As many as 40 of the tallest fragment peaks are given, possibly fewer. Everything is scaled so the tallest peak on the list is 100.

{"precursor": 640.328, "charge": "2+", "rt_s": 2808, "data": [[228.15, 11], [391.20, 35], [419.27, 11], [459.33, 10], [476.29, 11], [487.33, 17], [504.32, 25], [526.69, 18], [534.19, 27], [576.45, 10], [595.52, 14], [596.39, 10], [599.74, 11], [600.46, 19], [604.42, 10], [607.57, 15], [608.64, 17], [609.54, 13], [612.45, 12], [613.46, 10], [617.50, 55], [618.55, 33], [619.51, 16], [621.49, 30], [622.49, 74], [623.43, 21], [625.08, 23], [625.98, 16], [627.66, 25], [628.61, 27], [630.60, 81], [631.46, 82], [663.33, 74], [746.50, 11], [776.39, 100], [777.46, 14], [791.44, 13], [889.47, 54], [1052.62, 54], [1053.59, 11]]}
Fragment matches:
ion	m/z
b2	228.15
b3	391.20
y4	419.27
a4	476.29
b4-NH3	487.33
b4	504.32
y5	534.19
b5-NH3	600.46
b5	617.50
p-H2O^2	631.46
y6	663.33
b6	746.50
y7	776.39
y7 iso1	777.46
y8	889.47
y9	1052.62
y9 iso1	1053.59
Suggested sequence: LNYLLEDSNAK
How sure: very high
Calculated monoisotopic mass: 1278.6456 Da | Share of listed intensity explained: 55% | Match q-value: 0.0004 | Precursor neutral mass: 1278.641 Da

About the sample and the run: The sample was prepared from Clostridioides difficile 630. Peptides were generated by digestion with trypsin. The mass spectrometer used was LTQ Orbitrap Velos, with CID as the fragmentation method. Fragments were measured at unit resolution, so match them within 0.5 m/z.